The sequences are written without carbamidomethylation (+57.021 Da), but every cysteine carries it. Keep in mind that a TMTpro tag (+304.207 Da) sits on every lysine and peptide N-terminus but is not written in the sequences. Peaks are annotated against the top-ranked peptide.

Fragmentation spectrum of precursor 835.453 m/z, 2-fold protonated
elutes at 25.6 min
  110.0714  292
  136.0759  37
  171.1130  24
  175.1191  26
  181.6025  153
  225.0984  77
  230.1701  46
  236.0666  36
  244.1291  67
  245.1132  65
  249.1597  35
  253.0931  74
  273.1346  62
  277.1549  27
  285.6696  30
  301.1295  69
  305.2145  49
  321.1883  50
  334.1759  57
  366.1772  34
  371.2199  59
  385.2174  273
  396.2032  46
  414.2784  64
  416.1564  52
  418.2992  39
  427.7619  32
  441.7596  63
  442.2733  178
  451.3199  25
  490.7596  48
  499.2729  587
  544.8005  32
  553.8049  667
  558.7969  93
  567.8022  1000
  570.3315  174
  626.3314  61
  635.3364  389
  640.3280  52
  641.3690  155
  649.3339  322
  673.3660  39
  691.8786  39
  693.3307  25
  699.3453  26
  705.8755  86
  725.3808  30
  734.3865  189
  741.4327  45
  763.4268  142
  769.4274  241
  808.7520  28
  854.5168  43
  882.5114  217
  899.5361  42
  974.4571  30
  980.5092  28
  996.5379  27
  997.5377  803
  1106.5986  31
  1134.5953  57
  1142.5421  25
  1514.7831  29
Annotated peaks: H immonium 110.07; Y immonium 136.08; internal LG 171.11; internal DH-CO 225.10; internal YL-CO 249.16; internal DH 253.09; internal HY-CO 273.13; internal YL 277.15; internal HY 301.13; whole tag 305.21; internal YLG 334.18; internal IDH 366.18; a(1) 414.28; internal DHY 416.16; b(1) 442.27; b(6)-NH3^2 490.76; b(6)^2 499.27; b(7)-H2O^2 558.80; b(7)^2 567.80; b(2) 570.33; b(8)-H2O^2 640.33; b(3) 641.37; b(8)^2 649.33; y(6) 673.37; b(9)^2 705.88; b(10)-H2O^2 725.38; b(10)^2 734.39; a(4) 741.43; b(4) 769.43; a(5) 854.52; b(5) 882.51; b(6)-NH3 980.51; b(6) 997.54; a(7) 1106.60; b(7) 1134.60
Best candidate: HQAQIDHYLGLA
ID confidence: confident
Competing matches: none close
PTMs: only the fixed ones
Molecular formula: C69[13C]7H117N19[15N]2O21
Explained intensity: 68%
Cleavages seen: 10 of 11
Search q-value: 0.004
Neutral mass: 1668.891 Da

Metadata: Species: Mus musculus. Conditions of this sample: multiplex: pooled TMTpro-16plex channels of mixed experimental conditions. Digest: trypsin. Note that the data were acquired on Orbitrap Eclipse with HCD fragmentation.